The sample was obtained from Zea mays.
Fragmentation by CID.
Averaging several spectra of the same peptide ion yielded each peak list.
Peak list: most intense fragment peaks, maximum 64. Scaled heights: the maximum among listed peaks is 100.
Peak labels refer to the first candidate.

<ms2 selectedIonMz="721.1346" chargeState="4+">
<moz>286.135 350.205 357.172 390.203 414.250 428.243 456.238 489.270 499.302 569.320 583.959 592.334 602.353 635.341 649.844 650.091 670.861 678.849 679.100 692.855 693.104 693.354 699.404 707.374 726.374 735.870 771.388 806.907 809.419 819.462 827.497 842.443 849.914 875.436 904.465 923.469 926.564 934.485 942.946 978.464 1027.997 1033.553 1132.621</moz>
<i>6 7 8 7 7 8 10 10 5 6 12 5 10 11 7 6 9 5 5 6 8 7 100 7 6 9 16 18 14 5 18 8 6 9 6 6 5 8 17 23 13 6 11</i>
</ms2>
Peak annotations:
ion	m/z
y4	390.203
y5	489.270
y6	602.353
y7	699.404
y7²⁺	350.205
y8	827.497
y8²⁺	414.250
y9	926.564
y10²⁺	499.302
y12²⁺	592.334
y13²⁺	649.844
y15²⁺	735.870
y16²⁺	771.388
y17²⁺	806.907
y18²⁺	875.436
y18³⁺	583.959
y24³⁺	809.419
y25³⁺	842.443
y27³⁺	904.465
y28³⁺	923.469
y28⁴⁺	692.855
b3	286.135
b4	357.172
b5	456.238
b6	569.320
b8	819.462
b9	934.485
b10	1033.553
b11	1132.621
b12²⁺	635.341
b13²⁺	670.861
b17²⁺	849.914
b19²⁺	942.946
b20²⁺	978.464
b21²⁺	1027.997
a5	428.243
y28⁴⁺+i	693.104
y28⁴⁺+2i	693.354
Assignment: LGDAVLHIDVVHAAGDDADAVKPLVGSAR, 99%
Monoisotopic mass: 2880.5094 Da
Cleavages seen: 22 of 28
Order taken from the database: H7-I8, G15-D16, A18-D19, G26-R29